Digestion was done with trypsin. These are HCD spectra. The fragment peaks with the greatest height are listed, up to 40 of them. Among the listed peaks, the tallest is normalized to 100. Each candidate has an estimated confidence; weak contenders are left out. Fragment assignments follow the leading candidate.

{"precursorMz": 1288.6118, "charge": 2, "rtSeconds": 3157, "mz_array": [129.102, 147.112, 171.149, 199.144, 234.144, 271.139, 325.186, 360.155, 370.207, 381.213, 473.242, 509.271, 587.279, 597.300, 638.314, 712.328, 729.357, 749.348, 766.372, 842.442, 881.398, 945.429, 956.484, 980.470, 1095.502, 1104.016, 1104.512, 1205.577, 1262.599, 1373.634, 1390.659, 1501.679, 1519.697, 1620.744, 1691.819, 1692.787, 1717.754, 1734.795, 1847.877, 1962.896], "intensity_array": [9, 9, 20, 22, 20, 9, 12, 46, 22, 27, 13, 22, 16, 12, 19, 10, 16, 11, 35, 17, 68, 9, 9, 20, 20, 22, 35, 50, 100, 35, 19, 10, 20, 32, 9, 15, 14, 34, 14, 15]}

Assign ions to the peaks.
y1+ +K = 147.112, y2+ +S = 234.144, y3+ +F = 381.213, y4+ +Q = 509.271, y5+ +E = 638.314, y6+ +Q = 766.372, y7+ +D = 881.398, y8+ +V = 980.470, y10+ +PQ = 1205.577, y11+ +G = 1262.599, y12+ +Q = 1390.659, y13+ +E = 1519.697, y14+ +T = 1620.744, y15+ +N = 1734.795, y16+ +L = 1847.877, y17+ +D = 1962.896, y19++ +PF = 1104.016, b2+ +VV = 199.144, b4+ +GN = 370.207, b7+ +PFD = 729.357, b8+ +L = 842.442, b9+ +N = 956.484, y1-H2O+ = 129.102, y6-NH3+ = 749.348, y12-NH3+ = 1373.634, y13-H2O+ = 1501.679, y15-NH3+ = 1717.754, y19-NH3++ = 1095.502, b6-NH3+ = 597.300, b7-NH3+ = 712.328, a2+ = 171.149, internal-VGN = 271.139, internal-PQV = 325.186, internal-PFD = 360.155, internal-PFDL = 473.242, internal-PFDLN = 587.279, y19++ isotope = 1104.512

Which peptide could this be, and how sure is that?
VVGNPFDLNTEQGPQVDQEQFSK - confident, 99%

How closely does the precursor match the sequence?
The deviation from the calculated m/z of 1288.6168 is -3.9 ppm.

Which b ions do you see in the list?
b2, b4, b7, b8 and b9.